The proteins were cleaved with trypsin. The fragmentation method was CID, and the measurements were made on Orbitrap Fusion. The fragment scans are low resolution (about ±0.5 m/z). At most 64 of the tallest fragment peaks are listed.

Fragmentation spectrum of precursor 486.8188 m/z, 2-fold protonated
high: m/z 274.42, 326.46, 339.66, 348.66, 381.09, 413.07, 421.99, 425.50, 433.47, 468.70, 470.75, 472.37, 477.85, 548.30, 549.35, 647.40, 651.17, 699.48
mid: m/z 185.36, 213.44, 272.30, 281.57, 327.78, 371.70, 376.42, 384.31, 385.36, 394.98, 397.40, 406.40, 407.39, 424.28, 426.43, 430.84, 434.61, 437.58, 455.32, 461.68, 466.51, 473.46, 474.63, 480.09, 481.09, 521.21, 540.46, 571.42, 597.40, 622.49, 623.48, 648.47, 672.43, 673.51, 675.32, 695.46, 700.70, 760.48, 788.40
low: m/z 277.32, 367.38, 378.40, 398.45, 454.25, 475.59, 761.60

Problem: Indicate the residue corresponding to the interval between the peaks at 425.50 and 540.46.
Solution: The interval measures 114.96 and matches aspartate (D), residue mass 115.03.

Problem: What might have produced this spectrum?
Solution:
1. VLLVDGK[TMT6plex] (0.99)

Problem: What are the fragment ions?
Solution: {"376.42": "y1+", "433.47": "y2+", "548.30": "y3+", "647.40": "y4+", "760.48": "y5+", "381.09": "y5++", "437.58": "y6++", "213.44": "b2+", "326.46": "b3+", "425.50": "b4+", "540.46": "b5+", "597.40": "b6+", "185.36": "a2+", "477.85": "prec-H2O++", "426.43": "b4+ M+1", "434.61": "y2+ M+1", "549.35": "y3+ M+1", "648.47": "y4+ M+1", "761.60": "y5+ M+1"}